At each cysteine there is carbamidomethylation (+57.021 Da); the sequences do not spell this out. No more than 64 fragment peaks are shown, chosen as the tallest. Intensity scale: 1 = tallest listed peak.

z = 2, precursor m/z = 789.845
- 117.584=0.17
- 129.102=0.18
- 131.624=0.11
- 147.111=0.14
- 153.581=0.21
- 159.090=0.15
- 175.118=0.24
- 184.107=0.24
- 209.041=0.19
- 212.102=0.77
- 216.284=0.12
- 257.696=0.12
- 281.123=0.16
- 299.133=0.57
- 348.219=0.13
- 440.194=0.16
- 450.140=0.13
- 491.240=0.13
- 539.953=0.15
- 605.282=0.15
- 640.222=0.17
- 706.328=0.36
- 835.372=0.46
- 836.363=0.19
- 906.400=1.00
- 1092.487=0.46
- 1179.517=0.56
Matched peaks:
175.118 y1
491.240 y4
605.282 y5
706.328 y6
835.372 y7
906.400 y8
1092.487 y9
1179.517 y10
184.107 internal PN-CO
212.102 internal PN
281.123 internal SPN-H2O
299.133 internal SPN
159.090 immonium W
Sequences that fit:
1) TSPNSWAETNMQGR (99%)
PTMs: none
Elemental formula: C64H99N21O24S
Calculated monoisotopic mass: 1577.6893 Da
Bond coverage: 8 of 13
Protein: Uncharacterized protein (NITMOv2_1173, A0A0K2G9R6)
Organism: Nitrospira moscoviensis

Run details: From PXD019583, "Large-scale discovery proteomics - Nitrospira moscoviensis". Sample origin: Nitrospira moscoviensis. Experimental condition: run type: fraction series; strain: M-1; genome: NZ_CP011801.1; material: cells; medium: NOB mineral salts medium with nitrite; setting: membrane bioreactor, steady state; extract: soluble protein fraction, high pH reversed-phase fractionated; fraction: high pH fraction 4. Proteins were proteolysed with trypsin. Recorded on Q Exactive.